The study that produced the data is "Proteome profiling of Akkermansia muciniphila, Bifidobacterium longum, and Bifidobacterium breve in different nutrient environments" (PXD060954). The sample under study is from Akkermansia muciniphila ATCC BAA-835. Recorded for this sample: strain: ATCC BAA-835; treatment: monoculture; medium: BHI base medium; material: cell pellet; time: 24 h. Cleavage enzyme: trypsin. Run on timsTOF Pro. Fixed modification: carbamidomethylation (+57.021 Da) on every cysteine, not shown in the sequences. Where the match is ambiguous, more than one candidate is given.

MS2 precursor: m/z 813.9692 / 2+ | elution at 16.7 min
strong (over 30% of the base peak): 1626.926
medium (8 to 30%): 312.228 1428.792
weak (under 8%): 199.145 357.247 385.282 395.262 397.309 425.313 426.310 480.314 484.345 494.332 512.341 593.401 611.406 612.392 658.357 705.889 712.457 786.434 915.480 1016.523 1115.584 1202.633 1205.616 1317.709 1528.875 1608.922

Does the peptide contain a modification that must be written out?
No reportable modification.

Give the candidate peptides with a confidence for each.
#1 VVLLSVTEGEDKPLK, 99%

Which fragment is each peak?
357.247	y3
786.434	y7
915.480	y8
1016.523	y9
1115.584	y10
1202.633	y11
658.357	y12^2
1428.792	y13
199.145	b2
312.228	b3
425.313	b4
512.341	b5
611.406	b6
712.457	b7
705.889	y13-18^2
494.332	b5-18
593.401	b6-18
484.345	a5
1626.926	precursor

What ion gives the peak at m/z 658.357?
m/z 658.357 is due to y12^2, that is, the last 12 residues (LSVTEGEDKPLK), charge 2+.

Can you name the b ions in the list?
b2, b3, b4, b5, b6 and b7.